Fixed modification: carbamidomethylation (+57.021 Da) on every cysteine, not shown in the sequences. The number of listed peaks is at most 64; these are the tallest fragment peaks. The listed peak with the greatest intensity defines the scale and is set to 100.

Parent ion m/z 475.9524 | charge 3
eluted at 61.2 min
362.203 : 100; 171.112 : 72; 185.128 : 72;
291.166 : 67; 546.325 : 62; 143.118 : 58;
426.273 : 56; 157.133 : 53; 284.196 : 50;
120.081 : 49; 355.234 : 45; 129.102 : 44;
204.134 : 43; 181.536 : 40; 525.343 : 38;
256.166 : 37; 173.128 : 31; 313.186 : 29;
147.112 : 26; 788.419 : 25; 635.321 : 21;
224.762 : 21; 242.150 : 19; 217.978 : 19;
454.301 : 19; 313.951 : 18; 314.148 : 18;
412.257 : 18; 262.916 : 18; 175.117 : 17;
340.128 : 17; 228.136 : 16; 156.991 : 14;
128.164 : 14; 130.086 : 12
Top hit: VAIAVAINQAIASGK
Est. probability: 99%
Runners-up: none
Calculated mass: 1424.8351 Da
Error: +0.2 ppm
Intensity explained: 72%
Species: Mus musculus
Observed mass: 1424.835 Da
Residues whose order the peaks leave open: V1-A2, N8-Q9, A10-I11
Fragment matches:
| m/z | ion |
|---|---|
| 129.102 | y1-H2O |
| 130.086 | y1-NH3 |
| 143.118 | a2 |
| 147.112 | y1 |
| 157.133 | internal-AI-CO |
| 171.112 | b2 |
| 185.128 | internal-AI |
| 204.134 | y2 |
| 228.136 | internal-IN |
| 242.150 | internal-AVA |
| 256.166 | internal-AIA |
| 284.196 | b3 |
| 291.166 | y3 |
| 313.186 | internal-QAI |
| 314.148 | internal-NQA |
| 355.234 | b4 |
| 362.203 | y4 |
| 454.301 | b5 |
| 525.343 | b6 |
| 546.325 | y6 |
| 788.419 | y8 |

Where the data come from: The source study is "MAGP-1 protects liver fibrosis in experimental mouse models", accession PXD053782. Derived from Mus musculus. Proteins were digested with trypsin. Spectra were acquired by HCD fragmentation; the instrument was LTQ Orbitrap Elite.